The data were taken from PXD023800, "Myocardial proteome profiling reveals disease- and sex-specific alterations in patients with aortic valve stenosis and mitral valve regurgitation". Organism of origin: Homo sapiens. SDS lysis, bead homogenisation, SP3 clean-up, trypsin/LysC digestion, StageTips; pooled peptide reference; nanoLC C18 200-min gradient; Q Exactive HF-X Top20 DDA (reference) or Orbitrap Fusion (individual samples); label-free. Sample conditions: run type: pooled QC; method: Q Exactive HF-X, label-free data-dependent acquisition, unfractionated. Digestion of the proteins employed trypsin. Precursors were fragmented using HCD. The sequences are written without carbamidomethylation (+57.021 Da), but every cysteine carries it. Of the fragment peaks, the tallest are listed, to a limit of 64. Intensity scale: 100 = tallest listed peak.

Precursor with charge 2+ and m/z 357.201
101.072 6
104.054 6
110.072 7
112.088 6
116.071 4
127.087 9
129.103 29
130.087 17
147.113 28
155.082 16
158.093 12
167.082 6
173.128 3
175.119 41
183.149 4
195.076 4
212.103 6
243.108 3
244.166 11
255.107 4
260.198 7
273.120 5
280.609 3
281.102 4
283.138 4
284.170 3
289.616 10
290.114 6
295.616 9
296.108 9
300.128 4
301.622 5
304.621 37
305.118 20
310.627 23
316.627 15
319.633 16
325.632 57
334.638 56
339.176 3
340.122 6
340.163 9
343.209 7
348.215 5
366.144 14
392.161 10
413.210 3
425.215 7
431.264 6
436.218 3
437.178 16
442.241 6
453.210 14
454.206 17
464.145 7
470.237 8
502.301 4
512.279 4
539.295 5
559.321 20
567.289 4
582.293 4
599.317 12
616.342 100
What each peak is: y1 at 147.113 | y2 at 260.198 | y4 at 431.264 | y5 at 502.301 | y6 at 559.321 | y7 at 616.342 | b2 at 155.082 | b3 at 212.103 | b4 at 283.138 | b5 at 340.163 | b6 at 454.206 | b7 at 567.289 | y1-18 at 129.103 | y1-17 at 130.087 | y7-17 at 599.317 | b6-17 at 437.178 | a2 at 127.087 | a7 at 539.295 | internal AGN at 243.108
Peptide: PGGAGNIK
Probability correct: 90%
Modified residues: none | Monoisotopic mass: 712.3868 Da | Matched intensity: 38% | Measured neutral mass: 712.387 Da | Order taken from the database: none